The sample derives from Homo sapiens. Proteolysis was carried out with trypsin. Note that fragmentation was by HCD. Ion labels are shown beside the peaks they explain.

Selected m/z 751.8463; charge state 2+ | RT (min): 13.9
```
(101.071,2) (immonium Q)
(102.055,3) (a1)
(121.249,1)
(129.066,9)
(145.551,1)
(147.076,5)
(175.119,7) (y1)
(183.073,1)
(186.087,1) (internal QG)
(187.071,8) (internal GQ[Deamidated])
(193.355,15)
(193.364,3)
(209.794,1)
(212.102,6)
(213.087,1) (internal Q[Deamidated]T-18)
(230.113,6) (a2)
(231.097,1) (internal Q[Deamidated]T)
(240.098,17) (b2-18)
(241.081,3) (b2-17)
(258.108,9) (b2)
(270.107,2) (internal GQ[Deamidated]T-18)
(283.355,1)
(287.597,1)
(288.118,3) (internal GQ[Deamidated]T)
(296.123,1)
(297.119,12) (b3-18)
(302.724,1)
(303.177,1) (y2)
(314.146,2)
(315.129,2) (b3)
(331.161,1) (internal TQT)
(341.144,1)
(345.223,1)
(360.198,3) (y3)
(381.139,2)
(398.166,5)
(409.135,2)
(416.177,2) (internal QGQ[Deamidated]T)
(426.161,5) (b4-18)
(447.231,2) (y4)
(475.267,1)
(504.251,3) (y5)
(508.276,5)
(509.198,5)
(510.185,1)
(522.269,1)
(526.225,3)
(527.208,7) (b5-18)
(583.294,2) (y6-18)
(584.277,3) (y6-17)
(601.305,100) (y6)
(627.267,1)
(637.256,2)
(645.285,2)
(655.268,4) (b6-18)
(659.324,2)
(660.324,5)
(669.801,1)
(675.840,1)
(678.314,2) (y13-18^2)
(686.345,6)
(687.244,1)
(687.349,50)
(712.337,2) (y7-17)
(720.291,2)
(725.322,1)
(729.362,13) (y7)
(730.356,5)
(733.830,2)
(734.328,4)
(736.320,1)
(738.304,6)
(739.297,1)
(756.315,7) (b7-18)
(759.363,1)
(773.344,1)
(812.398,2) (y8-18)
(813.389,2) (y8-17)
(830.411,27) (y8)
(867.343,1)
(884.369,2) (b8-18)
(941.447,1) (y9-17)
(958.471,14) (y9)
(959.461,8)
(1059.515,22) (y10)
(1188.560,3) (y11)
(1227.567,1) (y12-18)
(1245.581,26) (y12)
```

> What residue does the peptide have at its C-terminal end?
R, that is, arginine.

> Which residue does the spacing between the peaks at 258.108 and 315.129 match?
For a gap of 57.021, the match is glycine (G), with residue mass 57.021.

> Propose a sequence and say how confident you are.
EQGQ[Deamidated]TQTQPGSGQR
P(correct): 99%

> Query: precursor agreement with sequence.
Error in ppm: +1.6 (calculated m/z 751.8451).

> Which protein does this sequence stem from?
Cornulin (CRNN, Q9UBG3), residues 373 to 386.

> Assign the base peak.
It is y6 at m/z 601.305: the last 6 residues (PGSGQR), charge 1+.

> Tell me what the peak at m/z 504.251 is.
m/z 504.251 is due to y5, that is, the last 5 residues (GSGQR), charge 1+.